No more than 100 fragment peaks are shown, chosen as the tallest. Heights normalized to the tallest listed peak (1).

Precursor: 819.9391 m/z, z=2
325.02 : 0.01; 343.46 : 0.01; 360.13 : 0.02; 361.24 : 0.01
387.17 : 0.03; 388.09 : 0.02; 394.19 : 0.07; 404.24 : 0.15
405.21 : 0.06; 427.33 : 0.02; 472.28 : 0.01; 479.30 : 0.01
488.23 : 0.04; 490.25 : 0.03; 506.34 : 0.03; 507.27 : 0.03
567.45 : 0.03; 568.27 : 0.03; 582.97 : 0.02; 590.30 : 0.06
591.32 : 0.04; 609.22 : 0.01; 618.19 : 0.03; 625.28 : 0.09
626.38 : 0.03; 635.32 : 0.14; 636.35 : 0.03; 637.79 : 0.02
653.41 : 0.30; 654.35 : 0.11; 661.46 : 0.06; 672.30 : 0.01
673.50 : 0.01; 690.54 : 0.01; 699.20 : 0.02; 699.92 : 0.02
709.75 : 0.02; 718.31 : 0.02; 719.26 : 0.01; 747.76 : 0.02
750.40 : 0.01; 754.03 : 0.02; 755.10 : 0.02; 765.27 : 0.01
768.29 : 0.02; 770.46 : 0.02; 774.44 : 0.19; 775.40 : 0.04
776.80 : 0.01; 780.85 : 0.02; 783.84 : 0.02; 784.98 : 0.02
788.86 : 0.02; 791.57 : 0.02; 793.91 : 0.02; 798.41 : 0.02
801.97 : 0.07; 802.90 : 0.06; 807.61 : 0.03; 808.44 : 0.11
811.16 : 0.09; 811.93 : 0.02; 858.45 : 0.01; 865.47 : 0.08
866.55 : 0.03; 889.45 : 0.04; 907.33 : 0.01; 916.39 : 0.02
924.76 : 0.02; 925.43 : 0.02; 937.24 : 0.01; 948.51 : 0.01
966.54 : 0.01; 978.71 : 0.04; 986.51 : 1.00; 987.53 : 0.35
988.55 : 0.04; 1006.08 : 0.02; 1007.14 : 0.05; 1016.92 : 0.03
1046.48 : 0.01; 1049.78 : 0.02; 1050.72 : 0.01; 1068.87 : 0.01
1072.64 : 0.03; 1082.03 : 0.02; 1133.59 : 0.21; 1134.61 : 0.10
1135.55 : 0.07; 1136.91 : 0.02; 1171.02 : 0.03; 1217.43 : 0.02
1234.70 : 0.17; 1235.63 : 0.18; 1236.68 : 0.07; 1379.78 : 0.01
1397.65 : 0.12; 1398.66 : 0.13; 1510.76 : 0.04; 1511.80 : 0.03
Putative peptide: KLYTFPDLAADTQR [99%]
PTMs: none; Molecular formula: C74H115N19O23; Calculated monoisotopic mass: 1637.8413 Da; Mass error: +13.6 ppm; Matched intensity: 68%; Cleavages seen: 10 of 13; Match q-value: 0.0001; Observed mass: 1637.864 Da; Order not fixed by the main ion series: A10-D11, T12-R14
Identified fragments: 404.24: y3+ +TQR, 590.30: y5+ +AD, 661.46: y6+ +A, 774.44: y7+ +L, 889.45: y8+ +D, 986.51: y9+ +P, 1133.59: y10+ +F, 567.45: y10++, 1234.70: y11+ +T, 1397.65: y12+ +Y, 1510.76: y13+ +L, 506.34: b4+, 653.41: b5+ +F, 865.47: b7+ +PD, 1235.63: b11+, 488.23: b4-H2O+, 635.32: b5-H2O+, 625.28: a5+, 811.16: prec-H2O++, 654.35: b5+ isotope, 775.40: y7+ isotope, 866.55: b7+ isotope, 987.53: y9+ isotope, 1134.61: y10+ isotope, 1236.68: b11+ isotope, 1398.66: y12+ isotope, 1511.80: y13+ isotope

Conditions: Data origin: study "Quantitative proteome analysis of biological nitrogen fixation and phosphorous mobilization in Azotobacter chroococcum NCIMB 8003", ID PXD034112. Sample conditions: organism: Azotobacter chroococcum; strain: NCIMB 8003; material: cells. The peptides result from digestion with trypsin. Data were collected with CID fragmentation on Orbitrap Fusion. Fragment tolerance: 0.5 m/z.